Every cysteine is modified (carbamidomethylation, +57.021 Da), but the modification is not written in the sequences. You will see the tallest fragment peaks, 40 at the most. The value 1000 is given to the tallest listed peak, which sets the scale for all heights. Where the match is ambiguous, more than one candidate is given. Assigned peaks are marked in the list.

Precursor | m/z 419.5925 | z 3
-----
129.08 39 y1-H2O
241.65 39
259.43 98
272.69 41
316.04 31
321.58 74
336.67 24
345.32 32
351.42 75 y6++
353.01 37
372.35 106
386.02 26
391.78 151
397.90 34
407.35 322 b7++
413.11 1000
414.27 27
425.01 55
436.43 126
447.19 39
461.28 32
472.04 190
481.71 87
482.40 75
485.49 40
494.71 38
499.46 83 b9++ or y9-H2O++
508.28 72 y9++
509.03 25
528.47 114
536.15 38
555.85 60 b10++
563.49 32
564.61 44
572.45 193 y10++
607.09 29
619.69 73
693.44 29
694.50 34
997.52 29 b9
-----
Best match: IKKGEQEALIK (0.99)
Modified residues: none; Elemental formula: C56H101N15O17; Theoretical neutral mass: 1255.7500 Da; Matched intensity: 24%; Cleavages seen: 6 of 10; Protein match: Cyclic-di-AMP phosphodiesterase (C8U37_11363, A0A2T5IIK3); Protein positions: 81-91

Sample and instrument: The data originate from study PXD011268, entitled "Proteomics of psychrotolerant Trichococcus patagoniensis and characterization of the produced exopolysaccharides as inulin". The sample derives from Trichococcus patagoniensis. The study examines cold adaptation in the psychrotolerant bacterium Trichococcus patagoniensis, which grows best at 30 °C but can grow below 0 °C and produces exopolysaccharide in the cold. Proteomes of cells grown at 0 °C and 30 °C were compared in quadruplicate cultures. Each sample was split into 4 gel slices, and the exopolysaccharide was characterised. The sample: strain: DSM 18806T; material: cells; treatment: growth at 0 °C; extract: French press lysate, in-gel tryptic digest; fraction: gel slice b. The peptides result from digestion with trypsin. Mass spectrometer: LTQ Orbitrap. Fragmentation method: CID. The fragment scans are low resolution (about ±0.5 m/z).